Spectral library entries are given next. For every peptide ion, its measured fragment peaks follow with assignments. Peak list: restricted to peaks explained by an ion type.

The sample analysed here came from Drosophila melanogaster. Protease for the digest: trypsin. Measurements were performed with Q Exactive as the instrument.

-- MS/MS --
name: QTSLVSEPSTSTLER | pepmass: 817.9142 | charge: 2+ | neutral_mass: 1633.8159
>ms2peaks
#1 175.119 = 11 (y(1))
#2 212.103 = 12 (b(2)-H2O)
#3 230.114 = 21 (b(2))
#4 299.135 = 13 (b(3)-H2O)
#5 317.145 = 9 (b(3))
#6 412.220 = 14 (b(4)-H2O)
#7 413.203 = 19 (b(4)-NH3)
#8 430.228 = 10 (b(4))
#9 512.274 = 7 (b(5)-NH3)
#10 808.909 = 28 (precursor-H2O++)
#11 890.459 = 96 (y(8))
#12 1019.490 = 20 (y(9))
#13 1106.533 = 100 (y(10))
#14 1205.604 = 41 (y(11))
#15 1318.682 = 8 (y(12))
#16 1405.717 = 20 (y(13))
Confidence: almost certain

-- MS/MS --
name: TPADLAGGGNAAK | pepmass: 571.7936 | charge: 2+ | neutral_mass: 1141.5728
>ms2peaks
#1 84.081 = 29 (imm K-NH3)
#2 86.097 = 21 (imm L/I)
#3 129.102 = 61 (y(1)-H2O)
#4 130.086 = 14 (y(1)-NH3)
#5 141.102 = 12 (internal PA-CO)
#6 147.113 = 32 (y(1))
#7 169.097 = 20 (internal PA)
#8 171.113 = 55 (a(2))
#9 186.088 = 12 (internal NA)
#10 199.108 = 40 (b(2))
#11 218.150 = 15 (y(2))
#12 252.134 = 14 (b(3)-H2O)
#13 270.145 = 25 (b(3))
#14 284.124 = 59 (internal PAD)
#15 300.157 = 9 (internal ADL)
#16 385.171 = 44 (b(4))
#17 397.208 = 19 (internal PADL)
#18 460.247 = 10 (y(5))
#19 468.243 = 15 (internal PADLA)
#20 470.261 = 11 (a(5))
#21 498.256 = 11 (b(5))
#22 517.275 = 12 (y(6))
#23 521.270 = 49 (y(12)++)
#24 562.788 = 9 (precursor-H2O++)
#25 563.286 = 10 (precursor-NH3++)
#26 574.295 = 72 (y(7))
#27 645.333 = 100 (y(8))
#28 758.416 = 38 (y(9))
#29 873.442 = 54 (y(10))
#30 944.478 = 49 (y(11))
Confidence: almost certain